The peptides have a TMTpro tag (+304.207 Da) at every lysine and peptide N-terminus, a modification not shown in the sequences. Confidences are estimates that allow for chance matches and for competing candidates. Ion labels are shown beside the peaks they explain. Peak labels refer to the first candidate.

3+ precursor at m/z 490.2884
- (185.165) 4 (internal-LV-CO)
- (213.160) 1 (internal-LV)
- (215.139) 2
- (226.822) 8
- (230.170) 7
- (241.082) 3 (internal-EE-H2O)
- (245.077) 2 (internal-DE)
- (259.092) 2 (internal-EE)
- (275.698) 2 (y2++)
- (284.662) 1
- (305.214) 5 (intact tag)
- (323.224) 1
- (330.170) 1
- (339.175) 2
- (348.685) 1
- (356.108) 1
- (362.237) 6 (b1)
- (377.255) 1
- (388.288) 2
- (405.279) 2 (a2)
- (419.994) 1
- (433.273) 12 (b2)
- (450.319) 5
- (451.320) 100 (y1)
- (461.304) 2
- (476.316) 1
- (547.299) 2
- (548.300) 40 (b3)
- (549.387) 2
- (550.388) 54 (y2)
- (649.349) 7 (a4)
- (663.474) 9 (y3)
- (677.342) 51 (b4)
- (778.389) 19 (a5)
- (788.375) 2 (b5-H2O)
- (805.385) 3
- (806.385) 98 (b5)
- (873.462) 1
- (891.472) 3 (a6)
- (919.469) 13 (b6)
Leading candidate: GADEELVK
Reliability: 0.99
PTMs: only the fixed ones
Explained intensity: 91%
Backbone bonds with an ion: 7 of 7

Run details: Protease: trypsin. Note that the instrument was Orbitrap Fusion Lumos.